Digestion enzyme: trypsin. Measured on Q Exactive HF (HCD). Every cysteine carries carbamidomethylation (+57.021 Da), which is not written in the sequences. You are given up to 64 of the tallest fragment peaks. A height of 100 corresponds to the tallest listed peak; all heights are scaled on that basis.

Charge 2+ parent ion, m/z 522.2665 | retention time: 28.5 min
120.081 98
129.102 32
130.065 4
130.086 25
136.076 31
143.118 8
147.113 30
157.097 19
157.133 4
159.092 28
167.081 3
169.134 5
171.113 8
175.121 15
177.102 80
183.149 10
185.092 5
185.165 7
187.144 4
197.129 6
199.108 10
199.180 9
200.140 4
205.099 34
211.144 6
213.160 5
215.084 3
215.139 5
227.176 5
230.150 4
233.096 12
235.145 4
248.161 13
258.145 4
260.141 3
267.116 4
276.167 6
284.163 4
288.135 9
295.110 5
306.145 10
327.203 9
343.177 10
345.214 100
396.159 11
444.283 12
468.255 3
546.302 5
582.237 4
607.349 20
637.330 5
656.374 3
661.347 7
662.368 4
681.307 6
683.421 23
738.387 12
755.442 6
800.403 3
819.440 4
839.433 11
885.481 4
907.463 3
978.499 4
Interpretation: GFTMYVPTK
How sure: very high
Molecular formula: C49H74N10O13S | Theoretical neutral mass: 1042.5158 Da | Matched intensity: 71% | Measured neutral mass: 1042.518 Da
Marked peaks:
120.081 98 F immonium
129.102 32 y1-H2O
130.065 4 none
130.086 25 y1-NH3
136.076 31 Y immonium
143.118 8 none
147.113 30 y1
157.097 19 none
157.133 4 none
159.092 28 none
167.081 3 none
169.134 5 VP-CO internal
171.113 8 PT-CO internal
175.121 15 none
177.102 80 a2
183.149 10 none
185.092 5 none
185.165 7 none
187.144 4 none
197.129 6 VP internal
199.108 10 PT internal
199.180 9 none
200.140 4 none
205.099 34 b2
211.144 6 none
213.160 5 none
215.084 3 TM-H2O internal
215.139 5 none
227.176 5 none
230.150 4 y2-H2O
233.096 12 TM internal
235.145 4 none
248.161 13 y2
258.145 4 none
260.141 3 none
267.116 4 MY-CO internal
276.167 6 none
284.163 4 none
288.135 9 b3-H2O
295.110 5 MY internal
306.145 10 b3
327.203 9 y3-H2O
343.177 10 none
345.214 100 y3
396.159 11 TMY internal
444.283 12 y4
468.255 3 none
546.302 5 none
582.237 4 b5-H2O
607.349 20 y5
637.330 5 none
656.374 3 none
661.347 7 none
662.368 4 none
681.307 6 b6-H2O
683.421 23 none
738.387 12 y6
755.442 6 none
800.403 3 none
819.440 4 none
839.433 11 y7
885.481 4 none
907.463 3 none
978.499 4 none